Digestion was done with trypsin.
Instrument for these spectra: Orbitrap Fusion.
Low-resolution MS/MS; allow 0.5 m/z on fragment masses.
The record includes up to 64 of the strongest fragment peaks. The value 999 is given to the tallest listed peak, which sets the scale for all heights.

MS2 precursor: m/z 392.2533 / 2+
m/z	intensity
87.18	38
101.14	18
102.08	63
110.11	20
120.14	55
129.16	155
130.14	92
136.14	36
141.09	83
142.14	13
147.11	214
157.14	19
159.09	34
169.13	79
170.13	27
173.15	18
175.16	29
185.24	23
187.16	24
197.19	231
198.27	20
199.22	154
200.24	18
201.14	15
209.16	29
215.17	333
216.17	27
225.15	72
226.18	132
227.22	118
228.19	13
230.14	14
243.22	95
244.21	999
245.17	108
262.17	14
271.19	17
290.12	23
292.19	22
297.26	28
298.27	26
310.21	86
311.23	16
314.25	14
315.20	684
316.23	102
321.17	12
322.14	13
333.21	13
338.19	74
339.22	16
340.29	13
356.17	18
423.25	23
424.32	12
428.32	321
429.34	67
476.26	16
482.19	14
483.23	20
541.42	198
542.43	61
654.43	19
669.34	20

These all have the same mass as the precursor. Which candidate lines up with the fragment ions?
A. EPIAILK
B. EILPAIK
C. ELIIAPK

C, ELIIAPK.

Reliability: 98%
Peak labels: 102.08 -> a1 | 129.16 -> y1-H2O | 147.11 -> y1 | 215.17 -> a2 | 225.15 -> b2-H2O | 226.18 -> y2-H2O | 243.22 -> b2 | 244.21 -> y2 | 297.26 -> y3-H2O | 315.20 -> y3 | 338.19 -> b3-H2O | 428.32 -> y4 | 429.34 -> y4 isotope | 541.42 -> y5 | 542.43 -> y5 isotope